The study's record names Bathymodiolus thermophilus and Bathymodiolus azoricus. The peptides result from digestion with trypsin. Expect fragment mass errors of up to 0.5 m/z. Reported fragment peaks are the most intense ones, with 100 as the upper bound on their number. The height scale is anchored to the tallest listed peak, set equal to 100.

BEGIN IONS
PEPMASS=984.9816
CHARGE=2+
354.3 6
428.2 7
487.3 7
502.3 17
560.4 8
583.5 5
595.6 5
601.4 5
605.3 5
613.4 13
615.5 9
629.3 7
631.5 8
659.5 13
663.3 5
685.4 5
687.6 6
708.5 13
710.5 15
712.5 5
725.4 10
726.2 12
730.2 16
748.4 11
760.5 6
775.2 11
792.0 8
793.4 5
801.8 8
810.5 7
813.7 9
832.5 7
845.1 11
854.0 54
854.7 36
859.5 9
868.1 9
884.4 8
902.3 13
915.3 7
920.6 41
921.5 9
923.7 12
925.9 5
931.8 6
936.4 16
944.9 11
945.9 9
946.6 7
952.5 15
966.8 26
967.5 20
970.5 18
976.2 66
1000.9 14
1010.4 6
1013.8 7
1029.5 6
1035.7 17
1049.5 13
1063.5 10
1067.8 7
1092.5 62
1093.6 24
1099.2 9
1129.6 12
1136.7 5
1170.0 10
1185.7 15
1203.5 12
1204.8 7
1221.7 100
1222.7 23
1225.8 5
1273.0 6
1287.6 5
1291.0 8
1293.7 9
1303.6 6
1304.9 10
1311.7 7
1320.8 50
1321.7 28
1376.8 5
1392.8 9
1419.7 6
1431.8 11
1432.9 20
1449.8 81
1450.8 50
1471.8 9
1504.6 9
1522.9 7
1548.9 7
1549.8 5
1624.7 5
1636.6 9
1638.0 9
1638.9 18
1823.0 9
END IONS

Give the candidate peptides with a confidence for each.
FDGTVEVEGDNFVIDGKK
Certainty: high

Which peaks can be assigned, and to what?
502.3	b(5)-H2O+
560.4	y(5)+
659.5	y(6)+
725.4	y(13)++
748.4	b(7)+
775.2	y(14)++
845.1	y(16)-H2O++
854.0	y(16)++
859.5	b(8)-H2O+
920.6	y(8)+
921.5	y(8)+ 13C
976.2	precursor-H2O++
1035.7	y(9)+
1049.5	b(10)+
1092.5	y(10)+
1093.6	y(10)+ 13C
1221.7	y(11)+
1222.7	y(11)+ 13C
1293.7	b(12)-NH3+
1320.8	y(12)+
1321.7	y(12)+ 13C
1392.8	b(13)-NH3+
1431.8	y(13)-H2O+
1449.8	y(13)+
1450.8	y(13)+ 13C
1522.9	b(14)+
1548.9	y(14)+
1549.8	y(14)+ 13C
1823.0	b(17)+